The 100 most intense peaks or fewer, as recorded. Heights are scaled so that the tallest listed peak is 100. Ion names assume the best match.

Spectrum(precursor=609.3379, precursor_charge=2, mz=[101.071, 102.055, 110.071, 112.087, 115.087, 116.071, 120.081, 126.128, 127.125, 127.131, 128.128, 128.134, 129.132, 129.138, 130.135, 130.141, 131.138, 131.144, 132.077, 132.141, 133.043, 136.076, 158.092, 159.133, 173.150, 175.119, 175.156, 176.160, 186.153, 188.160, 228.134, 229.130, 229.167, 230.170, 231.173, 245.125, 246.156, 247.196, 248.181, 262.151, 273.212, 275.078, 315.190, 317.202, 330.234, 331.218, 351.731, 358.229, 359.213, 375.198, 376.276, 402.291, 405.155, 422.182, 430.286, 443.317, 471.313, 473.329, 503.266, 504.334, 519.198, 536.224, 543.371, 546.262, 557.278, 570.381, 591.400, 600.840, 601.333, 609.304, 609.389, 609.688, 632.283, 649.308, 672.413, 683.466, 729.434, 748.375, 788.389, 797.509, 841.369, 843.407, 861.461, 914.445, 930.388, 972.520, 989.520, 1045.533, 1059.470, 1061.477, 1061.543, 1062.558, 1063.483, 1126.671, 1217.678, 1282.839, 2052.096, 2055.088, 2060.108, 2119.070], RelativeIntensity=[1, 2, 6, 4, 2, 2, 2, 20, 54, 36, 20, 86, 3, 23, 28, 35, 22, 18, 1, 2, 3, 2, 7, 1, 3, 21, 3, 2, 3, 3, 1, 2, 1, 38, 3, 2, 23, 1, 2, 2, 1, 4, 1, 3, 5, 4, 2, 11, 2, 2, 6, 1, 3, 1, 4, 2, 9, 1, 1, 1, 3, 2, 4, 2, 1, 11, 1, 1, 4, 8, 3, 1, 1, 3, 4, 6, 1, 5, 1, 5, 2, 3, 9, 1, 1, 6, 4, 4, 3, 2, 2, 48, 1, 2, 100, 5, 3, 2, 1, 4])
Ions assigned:
y(1) +R 175.119
y(2) +A 246.156
y(4)^2+ +QD 245.125
y(5) +G 546.262
y(7) +LE 788.389
b(1) +[TMT6plex]-S 317.202
b(2) +L 430.286
b(3) +L 543.371
b(4) +E 672.413
b(5) +G 729.434
b(7) +QD 972.520
y(1)-17 158.092
y(2)-17 229.130
a(2) 402.291
Q immonium 101.071
E immonium 102.055
R-17 immonium 112.087
cleaved tag 230.170
tag reporter 126.128
tag reporter 127.125
tag reporter 127.131
tag reporter 128.128
tag reporter 128.134
tag reporter 129.132
tag reporter 129.138
tag reporter 130.135
tag reporter 130.141
tag reporter 131.138
tag reporter 131.144
tag reporter M+1 132.141
cleaved tag M+1 231.173
Interpretation: [TMT6plex]-SLLEGQDAR (prob. 99%)
PTMs: a TMT 6/10/11-plex tag on the N-terminus
Calculated mass: 1216.6615 Da
Precursor error: -0.2 ppm
Cleavages seen: 7 of 8

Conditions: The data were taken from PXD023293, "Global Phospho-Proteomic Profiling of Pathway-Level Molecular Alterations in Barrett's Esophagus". Source organism: Homo sapiens. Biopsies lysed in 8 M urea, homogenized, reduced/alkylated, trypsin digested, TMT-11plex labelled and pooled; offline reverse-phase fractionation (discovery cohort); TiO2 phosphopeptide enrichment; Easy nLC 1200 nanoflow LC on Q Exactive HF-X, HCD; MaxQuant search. Sample details: material: esophageal biopsy; multiplexed: Barrett's esophagus, paired adjacent normal and non-Barrett's control biopsies. The sample was digested using trypsin. Mass spectrometer used: Q Exactive HF-X. These are deconvoluted peaks, so an ion of higher charge, the precursor included, can appear at its 1+ m/z.